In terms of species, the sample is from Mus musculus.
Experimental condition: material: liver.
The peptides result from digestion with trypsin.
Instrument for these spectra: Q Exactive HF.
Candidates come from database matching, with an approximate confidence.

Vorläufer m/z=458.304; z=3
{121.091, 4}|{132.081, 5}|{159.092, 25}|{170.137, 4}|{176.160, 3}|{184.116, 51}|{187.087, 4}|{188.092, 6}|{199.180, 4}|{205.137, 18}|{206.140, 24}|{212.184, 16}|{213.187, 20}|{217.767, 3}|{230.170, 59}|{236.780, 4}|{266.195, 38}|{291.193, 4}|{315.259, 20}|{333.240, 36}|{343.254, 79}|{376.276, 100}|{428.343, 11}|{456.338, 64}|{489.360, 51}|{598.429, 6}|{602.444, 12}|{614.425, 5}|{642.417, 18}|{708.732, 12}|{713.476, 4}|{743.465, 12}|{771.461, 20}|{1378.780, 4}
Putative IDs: {"(+229.16)-IIWELIK(+229.16)": "50%", "(+229.16)-LIWEILK(+229.16)": "50%"}
Measured neutral mass: 1371.890 Da
Explained peaks (top candidate):
376.276: y1 +K(+229.16)
489.360: y2 +I
602.444: y3 +L
343.254: b1 +(+229.16)-I
456.338: b2 +I
642.417: b3 +W
771.461: b4 +E
713.476: y4-H2O
315.259: a1
428.343: a2
614.425: a3
743.465: a4
159.092: immonium W
230.170: cleaved tag